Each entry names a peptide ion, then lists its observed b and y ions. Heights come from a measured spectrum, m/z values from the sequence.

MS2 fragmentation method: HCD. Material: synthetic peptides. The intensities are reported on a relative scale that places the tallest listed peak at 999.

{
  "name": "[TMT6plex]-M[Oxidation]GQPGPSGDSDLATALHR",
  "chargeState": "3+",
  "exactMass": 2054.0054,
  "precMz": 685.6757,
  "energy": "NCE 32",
  "peaks": [[175.119, 90, "y1"], [299.177, 30, "y5 2+"], [312.178, 100, "y2"], [334.696, 30, "y6 2+"], [377.206, 30, "b1"], [391.238, 40, "y7 2+"], [425.262, 90, "y3"], [434.227, 50, "b2"], [448.751, 20, "y8 2+"], [492.267, 40, "y9 2+"], [496.299, 120, "y4"], [562.286, 999, "b3"], [578.291, 30, "y11 2+"], [597.347, 280, "y5"], [621.807, 10, "y12 2+"], [659.338, 20, "b4"], [668.384, 370, "y6"], [670.334, 220, "y13 2+"], [698.844, 30, "y14 2+"], [716.360, 340, "b5"], [747.371, 250, "y15 2+"], [781.468, 130, "y7"], [896.495, 90, "y8"], [900.445, 40, "b7"], [957.466, 10, "b8"], [983.527, 100, "y9"], [1072.493, 20, "b9"], [1098.554, 50, "y10"], [1155.575, 80, "y11"], [1242.607, 60, "y12"], [1274.552, 40, "b11"], [1339.660, 40, "y13"], [1396.682, 20, "y14"]]
}

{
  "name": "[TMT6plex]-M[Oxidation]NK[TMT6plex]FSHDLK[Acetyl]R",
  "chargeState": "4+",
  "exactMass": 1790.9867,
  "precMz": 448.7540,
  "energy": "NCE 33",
  "peaks": [[175.119, 180, "y1"], [345.224, 200, "y2"], [355.701, 360, "y5 2+"], [377.206, 30, "b1"], [399.217, 100, "y6 2+"], [407.227, 40, "b6 3+"], [424.757, 350, "b3 2+"], [434.589, 10, "y8 3+"], [445.569, 160, "b7 3+"], [458.309, 619, "y3"], [472.603, 60, "y9 3+"], [472.751, 20, "y7 2+"], [483.264, 10, "b8 3+"], [491.249, 50, "b2"], [498.291, 220, "b4 2+"], [541.807, 340, "b5 2+"], [573.336, 999, "y4"], [610.337, 20, "b6 2+"], [667.850, 20, "b7 2+"], [708.401, 10, "y9 2+"], [710.394, 200, "y5"], [724.392, 10, "b8 2+"], [797.426, 90, "y6"], [944.495, 10, "y7"]]
}

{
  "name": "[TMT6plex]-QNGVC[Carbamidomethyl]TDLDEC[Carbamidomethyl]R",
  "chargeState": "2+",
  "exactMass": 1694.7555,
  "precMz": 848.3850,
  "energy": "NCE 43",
  "peaks": [[175.119, 579, "y1"], [335.150, 949, "y2"], [358.229, 519, "b1"], [404.169, 30, "y6 2+"], [464.192, 999, "y3"], [472.272, 260, "b2"], [529.293, 500, "b3"], [579.219, 80, "y4"], [628.362, 330, "b4"], [692.303, 500, "y5"], [788.392, 80, "b5"], [807.330, 50, "y6"], [889.440, 20, "b6"], [908.378, 20, "y7"], [1004.467, 210, "b7"], [1068.408, 40, "y8"], [1224.498, 30, "y10"], [1232.578, 40, "b9"], [1338.541, 30, "y11"]]
}

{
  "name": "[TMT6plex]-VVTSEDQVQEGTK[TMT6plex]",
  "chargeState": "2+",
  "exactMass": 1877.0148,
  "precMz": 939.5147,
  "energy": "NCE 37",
  "peaks": [[329.239, 999, "b1"], [376.276, 380, "y1"], [428.307, 549, "b2"], [477.323, 150, "y2"], [529.355, 250, "b3"], [534.345, 549, "y3"], [616.387, 110, "b4"], [663.387, 250, "y4"], [745.429, 120, "b5"], [791.446, 230, "y5"], [860.456, 370, "b6"], [890.514, 110, "y6"], [988.515, 230, "b7"], [1018.573, 130, "y7"], [1087.583, 120, "b8"], [1133.600, 70, "y8"], [1215.642, 60, "b9"], [1262.643, 30, "y9"], [1344.684, 50, "b10"], [1349.675, 60, "y10"], [1401.706, 10, "b11"], [1450.722, 70, "y11"], [1502.754, 10, "b12"], [1549.791, 70, "y12"]]
}

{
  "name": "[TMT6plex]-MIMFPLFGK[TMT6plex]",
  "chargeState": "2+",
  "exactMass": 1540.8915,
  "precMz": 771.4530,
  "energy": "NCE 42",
  "peaks": [[361.211, 999, "b1"], [376.276, 500, "y1"], [433.297, 330, "y2"], [474.295, 749, "b2"], [580.366, 300, "y3"], [605.335, 569, "b3"], [693.450, 90, "y4"], [752.404, 220, "b4"], [790.502, 350, "y5"], [849.456, 20, "b5"], [937.571, 90, "y6"], [962.540, 20, "b6"], [1068.611, 40, "y7"]]
}

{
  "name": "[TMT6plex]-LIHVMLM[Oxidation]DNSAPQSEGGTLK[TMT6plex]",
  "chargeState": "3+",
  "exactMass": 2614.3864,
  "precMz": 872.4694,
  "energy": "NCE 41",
  "peaks": [[297.202, 659, "b3 2+"], [343.254, 420, "b1"], [346.736, 579, "b4 2+"], [376.276, 579, "y1"], [412.257, 370, "b5 2+"], [456.338, 609, "b2"], [468.799, 110, "b6 2+"], [489.360, 260, "y2"], [542.316, 70, "b7 2+"], [573.322, 30, "y9 2+"], [590.407, 130, "y3"], [593.397, 999, "b3"], [599.830, 70, "b8 2+"], [647.429, 160, "y4"], [656.851, 30, "b9 2+"], [692.466, 569, "b4"], [704.450, 410, "y5"], [823.506, 360, "b5"], [833.493, 140, "y6"], [920.525, 300, "y7"], [936.590, 130, "b6"], [1048.584, 30, "y8"], [1145.636, 160, "y9"]]
}

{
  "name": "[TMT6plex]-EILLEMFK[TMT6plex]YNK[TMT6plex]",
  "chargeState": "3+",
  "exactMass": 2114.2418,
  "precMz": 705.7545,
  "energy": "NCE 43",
  "peaks": [[359.213, 999, "b1"], [376.276, 370, "y1"], [472.297, 629, "b2"], [490.319, 320, "y2"], [505.824, 60, "y4 2+"], [579.358, 110, "y5 2+"], [585.381, 629, "b3"], [644.878, 130, "y6 2+"], [653.382, 370, "y3"], [698.465, 270, "b4"], [709.399, 40, "y7 2+"], [731.941, 80, "b8 2+"], [765.941, 100, "y8 2+"], [813.472, 30, "b9 2+"], [822.483, 80, "y9 2+"], [827.508, 400, "b5"], [870.494, 30, "b10 2+"], [879.025, 50, "y10 2+"], [958.548, 130, "b6"], [1010.640, 40, "y4"], [1105.616, 60, "b7"], [1157.708, 50, "y5"], [1288.749, 40, "y6"], [1417.791, 40, "y7"]]
}

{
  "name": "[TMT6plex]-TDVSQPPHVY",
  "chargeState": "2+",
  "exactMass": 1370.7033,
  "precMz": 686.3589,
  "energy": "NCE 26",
  "peaks": [[182.081, 10, "y1"], [281.150, 10, "y2"], [418.208, 50, "y3"], [515.261, 60, "y4"], [546.288, 999, "b8 2+"], [595.822, 529, "b9 2+"], [612.314, 470, "y5"], [632.345, 150, "b4"], [760.404, 959, "b5"], [857.457, 60, "b6"], [1091.568, 20, "b8"]]
}

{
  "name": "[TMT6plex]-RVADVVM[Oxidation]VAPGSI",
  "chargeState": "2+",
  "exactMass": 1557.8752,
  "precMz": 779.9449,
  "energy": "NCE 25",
  "peaks": [[219.134, 30, "y2"], [276.155, 10, "y3"], [373.208, 899, "y4"], [386.271, 10, "b1"], [444.245, 150, "y5"], [508.792, 70, "b7 2+"], [543.314, 10, "y6"], [556.377, 10, "b3"], [558.326, 200, "b8 2+"], [593.844, 999, "b9 2+"], [642.371, 50, "b10 2+"], [670.882, 120, "b11 2+"], [671.404, 80, "b4"], [690.349, 20, "y7"], [714.398, 310, "b12 2+"], [770.472, 40, "b5"], [869.541, 50, "b6"], [1016.576, 30, "b7"], [1115.644, 100, "b8"], [1186.682, 470, "b9"]]
}